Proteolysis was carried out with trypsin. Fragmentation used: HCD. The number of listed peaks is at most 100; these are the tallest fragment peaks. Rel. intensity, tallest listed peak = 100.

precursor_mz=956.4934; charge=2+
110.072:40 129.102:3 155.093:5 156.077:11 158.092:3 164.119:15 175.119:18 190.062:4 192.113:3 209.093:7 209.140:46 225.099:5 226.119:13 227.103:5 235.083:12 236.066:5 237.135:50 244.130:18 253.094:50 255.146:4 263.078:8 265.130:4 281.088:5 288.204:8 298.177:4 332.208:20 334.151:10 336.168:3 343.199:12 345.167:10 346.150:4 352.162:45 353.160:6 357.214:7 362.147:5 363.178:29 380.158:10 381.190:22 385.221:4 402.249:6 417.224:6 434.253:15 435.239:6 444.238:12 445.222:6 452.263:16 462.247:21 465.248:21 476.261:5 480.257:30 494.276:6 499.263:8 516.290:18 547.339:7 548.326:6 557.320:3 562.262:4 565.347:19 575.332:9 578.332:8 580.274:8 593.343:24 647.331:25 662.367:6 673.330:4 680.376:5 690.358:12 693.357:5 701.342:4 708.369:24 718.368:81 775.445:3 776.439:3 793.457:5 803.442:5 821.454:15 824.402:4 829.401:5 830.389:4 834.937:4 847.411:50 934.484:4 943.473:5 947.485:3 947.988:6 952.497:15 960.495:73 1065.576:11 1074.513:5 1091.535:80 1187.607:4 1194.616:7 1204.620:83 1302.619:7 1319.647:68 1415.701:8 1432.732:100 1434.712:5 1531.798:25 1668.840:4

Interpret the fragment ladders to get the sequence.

Precursor record: m/z 956.4934 | charge 2+ | neutral mass 1910.972 Da.

y ladder, read from the C-terminal end, beginning with water plus a proton (19.018):
y1 175.119: +156.101 = R
y2 288.204: +113.085 = L/I
y3 402.249: +114.045 = N
y4 516.290: +114.041 = N
y5 647.331: +131.041 = M
y6 718.368: +71.037 = A
y7 847.411: +129.043 = E
y8 960.495: +113.084 = L/I
y9 1091.535: +131.040 = M
y10 1204.620: +113.085 = L/I
y11 1319.647: +115.027 = D
y12 1432.732: +113.085 = L/I
y13 1531.798: +99.066 = V
From the last y ion up to MH+: 380.18 = a gap that this step does not resolve

b-ion series, N-terminus onward, starting at 1.007 (a proton):
b2 244.130: +243.123 = a gap that may be D + K, or R + S (this step gives no order)
b3 381.190: +137.060 = H
b4 480.257: +99.067 = V
b5 593.343: +113.086 = L/I
b6 708.369: +115.026 = D
b7 821.454: +113.085 = L/I
b8 952.497: +131.043 = M
b9 1065.576: +113.079 = L/I
b10 1194.616: +129.040 = E

Together the steps give (243.123 Da)HVLDLMLEAMNNLR, with each open stretch written as its mass. Leu and Ile weigh the same, so both are written L.

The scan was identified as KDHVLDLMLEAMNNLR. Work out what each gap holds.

243.123 = KD (calculated 243.122)
Calculated mass 1910.971 Da; observed 1910.972 Da.

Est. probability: 99%
Fragment ions:
H immonium 110.072
y1-NH3 158.092
y1 175.119
int(HV-CO) 209.140
int(DH-CO) 225.099
b2-H2O 226.119
b2-NH3 227.103
int(HV) 237.135
b2 244.130
int(DH) 253.094
y2 288.204
int(DHV) 352.162
b3-H2O 363.178
b3 381.190
y3-NH3 385.221
y3 402.249
a4 452.263
b4-H2O 462.247
int(DHVL) 465.248
b4 480.257
y4-NH3 499.263
y4 516.290
a5 565.347
b5-H2O 575.332
b5 593.343
y5 647.331
a6 680.376
b6-H2O 690.358
y6-NH3 701.342
b6 708.369
y6 718.368
a7 793.457
b7-H2O 803.442
b7 821.454
y7-H2O 829.401
y7-NH3 830.389
y14++ 834.937
y7 847.411
b8-H2O 934.484
y8-NH3 943.473
parent-H2O++ 947.485
parent-NH3++ 947.988
b8 952.497
y8 960.495
b9 1065.576
y9-NH3 1074.513
y9 1091.535
b10 1194.616
y10 1204.620
y11-NH3 1302.619
y11 1319.647
y12-NH3 1415.701
y12 1432.732
y13 1531.798